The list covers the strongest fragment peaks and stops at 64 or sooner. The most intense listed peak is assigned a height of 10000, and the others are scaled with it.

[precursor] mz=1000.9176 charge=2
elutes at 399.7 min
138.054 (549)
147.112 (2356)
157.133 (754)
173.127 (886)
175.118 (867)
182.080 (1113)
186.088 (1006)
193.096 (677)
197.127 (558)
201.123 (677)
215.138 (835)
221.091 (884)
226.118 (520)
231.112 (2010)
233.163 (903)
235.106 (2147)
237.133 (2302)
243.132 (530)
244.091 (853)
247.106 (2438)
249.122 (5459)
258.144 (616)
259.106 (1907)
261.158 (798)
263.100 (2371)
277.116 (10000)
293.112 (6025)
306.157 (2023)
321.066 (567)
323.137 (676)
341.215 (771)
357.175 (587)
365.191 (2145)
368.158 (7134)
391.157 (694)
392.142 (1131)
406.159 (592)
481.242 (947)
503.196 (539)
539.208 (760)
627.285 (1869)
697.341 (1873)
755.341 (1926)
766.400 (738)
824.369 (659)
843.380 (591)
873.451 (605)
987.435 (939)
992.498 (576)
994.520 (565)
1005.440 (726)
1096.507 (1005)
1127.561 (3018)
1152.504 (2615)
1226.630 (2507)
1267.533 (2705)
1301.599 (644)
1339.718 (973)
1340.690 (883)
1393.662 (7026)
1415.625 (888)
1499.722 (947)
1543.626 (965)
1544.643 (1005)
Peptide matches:
1) VHQFDQSYFDFEFEY [0.99]
Elemental formula: C96H117N19O29
Protein match: Eukaryotic translation initiation factor 3 subunit I (TRIADDRAFT_50764, B3S673)
Observed mass: 1999.821 Da
Stretches of unproven order: V1-H2, F4-D5, S7-Y8, F11-E12, F13-E14
Identified fragments:
138.054 (549) = n/a
147.112 (2356) = n/a
157.133 (754) = n/a
173.127 (886) = n/a
175.118 (867) = n/a
182.080 (1113) = y1
186.088 (1006) = n/a
193.096 (677) = n/a
197.127 (558) = n/a
201.123 (677) = n/a
215.138 (835) = n/a
221.091 (884) = n/a
226.118 (520) = n/a
231.112 (2010) = n/a
233.163 (903) = n/a
235.106 (2147) = n/a
237.133 (2302) = b2
243.132 (530) = n/a
244.091 (853) = n/a
247.106 (2438) = n/a
249.122 (5459) = n/a
258.144 (616) = n/a
259.106 (1907) = n/a
261.158 (798) = n/a
263.100 (2371) = n/a
277.116 (10000) = n/a
293.112 (6025) = y2-H2O
306.157 (2023) = n/a
321.066 (567) = n/a
323.137 (676) = n/a
341.215 (771) = n/a
357.175 (587) = n/a
365.191 (2145) = b3
368.158 (7134) = n/a
391.157 (694) = internal QFD
392.142 (1131) = internal DFE
406.159 (592) = internal EFE
481.242 (947) = n/a
503.196 (539) = n/a
539.208 (760) = internal FDFE
627.285 (1869) = b5
697.341 (1873) = n/a
755.341 (1926) = b6
766.400 (738) = n/a
824.369 (659) = b7-H2O
843.380 (591) = n/a
873.451 (605) = n/a
987.435 (939) = n/a
992.498 (576) = n/a
994.520 (565) = n/a
1005.440 (726) = b8
1096.507 (1005) = n/a
1127.561 (3018) = n/a
1152.504 (2615) = b9
1226.630 (2507) = n/a
1267.533 (2705) = b10
1301.599 (644) = n/a
1339.718 (973) = n/a
1340.690 (883) = n/a
1393.662 (7026) = n/a
1415.625 (888) = n/a
1499.722 (947) = n/a
1543.626 (965) = b12
1544.643 (1005) = n/a

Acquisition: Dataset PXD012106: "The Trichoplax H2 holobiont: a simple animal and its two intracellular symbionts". The biological material was derived from Trichoplax sp. H2. Sample conditions: material: whole animals. The digesting enzyme was trypsin. Instrument = Q Exactive; fragmentation = HCD.